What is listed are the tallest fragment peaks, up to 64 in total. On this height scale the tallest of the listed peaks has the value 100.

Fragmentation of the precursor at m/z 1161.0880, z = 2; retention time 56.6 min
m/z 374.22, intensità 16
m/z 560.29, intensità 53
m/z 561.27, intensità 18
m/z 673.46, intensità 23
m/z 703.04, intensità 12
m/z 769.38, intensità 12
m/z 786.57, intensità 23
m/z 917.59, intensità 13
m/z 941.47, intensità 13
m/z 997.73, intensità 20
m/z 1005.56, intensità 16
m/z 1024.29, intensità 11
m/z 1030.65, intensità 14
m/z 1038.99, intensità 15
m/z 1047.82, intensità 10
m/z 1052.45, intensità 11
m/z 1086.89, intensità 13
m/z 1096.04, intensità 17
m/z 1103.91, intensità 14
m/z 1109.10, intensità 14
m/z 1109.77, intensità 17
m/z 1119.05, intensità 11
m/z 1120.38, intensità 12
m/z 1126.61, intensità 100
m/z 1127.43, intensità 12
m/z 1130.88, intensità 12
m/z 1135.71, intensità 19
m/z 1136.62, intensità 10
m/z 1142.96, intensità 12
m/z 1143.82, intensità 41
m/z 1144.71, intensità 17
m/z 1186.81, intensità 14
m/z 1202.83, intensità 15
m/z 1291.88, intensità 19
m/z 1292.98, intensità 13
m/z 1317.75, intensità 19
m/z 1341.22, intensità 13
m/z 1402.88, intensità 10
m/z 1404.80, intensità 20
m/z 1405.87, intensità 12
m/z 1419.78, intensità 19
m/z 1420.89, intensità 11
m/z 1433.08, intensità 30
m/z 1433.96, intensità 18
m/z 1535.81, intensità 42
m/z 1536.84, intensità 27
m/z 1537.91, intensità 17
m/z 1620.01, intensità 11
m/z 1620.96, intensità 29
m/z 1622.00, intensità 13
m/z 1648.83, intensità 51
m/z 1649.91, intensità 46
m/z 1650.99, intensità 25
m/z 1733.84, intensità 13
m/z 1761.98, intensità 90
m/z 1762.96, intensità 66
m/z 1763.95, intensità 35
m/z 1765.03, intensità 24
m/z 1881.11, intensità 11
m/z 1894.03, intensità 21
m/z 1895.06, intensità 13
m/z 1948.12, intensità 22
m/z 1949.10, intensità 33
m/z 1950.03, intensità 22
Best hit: ISQLMEAEQRMSMLIGELNK
Probability correct: 99%
Mods: none
Molecular formula: C97H169N27O32S3
Mass error: +1.1 ppm
Share of listed intensity explained: 49%
Protein's organism: Bacillus subtilis
Precursor neutral mass: 2320.161 Da
Peak annotations: y3 374.22; y5 560.29; y6 673.46; y7 786.57; y8 917.59; y10 1135.71; y11 1291.88; y12 1419.78; y14 1620.01; b9 1030.65; b10 1186.81; b11 1317.75; b12 1404.80; b12(2+) 703.04; b13 1535.81; b14 1648.83; b15 1761.98; b17 1948.12; y12-NH3 1402.88; y5 isotope 561.27; y10 isotope 1136.62; y11 isotope 1292.98; b12 isotope 1405.87; y12 isotope 1420.89; b13 isotope 1536.84; b14 isotope 1649.91; b15 isotope 1762.96

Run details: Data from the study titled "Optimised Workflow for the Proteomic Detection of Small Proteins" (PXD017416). The sample originates from Bacillus subtilis subsp. subtilis str. 168. Sample conditions: strain: 168 trp+; material: cells (intracellular proteins); extract: Lys-C digest; method: LTQ Orbitrap Elite, CID. Fragmentation: CID. The fragment scans are low resolution (about ±0.5 m/z).